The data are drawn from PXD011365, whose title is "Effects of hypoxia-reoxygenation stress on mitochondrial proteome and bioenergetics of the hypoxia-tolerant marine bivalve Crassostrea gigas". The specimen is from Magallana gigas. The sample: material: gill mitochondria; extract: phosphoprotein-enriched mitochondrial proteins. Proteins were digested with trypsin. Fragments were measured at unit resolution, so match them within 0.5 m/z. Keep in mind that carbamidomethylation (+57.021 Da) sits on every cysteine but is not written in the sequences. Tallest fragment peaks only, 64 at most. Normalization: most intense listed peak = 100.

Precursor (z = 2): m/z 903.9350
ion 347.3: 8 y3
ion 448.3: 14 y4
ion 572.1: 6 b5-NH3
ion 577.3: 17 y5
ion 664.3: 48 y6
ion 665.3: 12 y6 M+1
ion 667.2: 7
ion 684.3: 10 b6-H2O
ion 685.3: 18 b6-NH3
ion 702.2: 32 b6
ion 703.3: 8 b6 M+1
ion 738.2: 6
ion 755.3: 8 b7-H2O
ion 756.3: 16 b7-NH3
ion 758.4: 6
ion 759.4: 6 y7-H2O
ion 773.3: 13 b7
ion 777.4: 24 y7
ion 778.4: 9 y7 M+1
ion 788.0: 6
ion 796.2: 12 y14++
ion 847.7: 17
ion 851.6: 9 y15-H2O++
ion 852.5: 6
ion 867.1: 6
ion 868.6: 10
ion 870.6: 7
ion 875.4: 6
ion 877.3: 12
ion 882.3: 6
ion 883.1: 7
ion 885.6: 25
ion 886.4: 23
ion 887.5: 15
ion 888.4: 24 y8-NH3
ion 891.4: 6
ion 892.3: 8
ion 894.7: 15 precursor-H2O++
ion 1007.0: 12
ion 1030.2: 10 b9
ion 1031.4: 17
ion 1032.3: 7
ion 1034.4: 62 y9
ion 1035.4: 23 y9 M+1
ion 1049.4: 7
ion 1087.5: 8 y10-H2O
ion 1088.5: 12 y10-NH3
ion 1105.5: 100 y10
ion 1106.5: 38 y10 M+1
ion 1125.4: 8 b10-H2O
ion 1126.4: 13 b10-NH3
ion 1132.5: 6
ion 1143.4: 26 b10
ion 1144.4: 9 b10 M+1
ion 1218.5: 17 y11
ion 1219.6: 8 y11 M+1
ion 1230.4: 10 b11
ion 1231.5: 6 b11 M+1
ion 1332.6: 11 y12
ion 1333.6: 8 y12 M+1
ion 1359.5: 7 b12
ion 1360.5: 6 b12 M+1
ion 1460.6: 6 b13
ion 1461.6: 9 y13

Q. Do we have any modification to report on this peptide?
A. No.

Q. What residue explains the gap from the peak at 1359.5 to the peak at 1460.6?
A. Here the gap is 101.1, a match for threonine (T) with its residue mass of 101.0.

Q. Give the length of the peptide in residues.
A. Residues: 16.

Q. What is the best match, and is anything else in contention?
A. SEEENLAEQLSETSLK
Confidence: 99%

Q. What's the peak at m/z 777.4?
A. That peak, m/z 777.4, is y7: the last 7 residues (LSETSLK), charge 1+.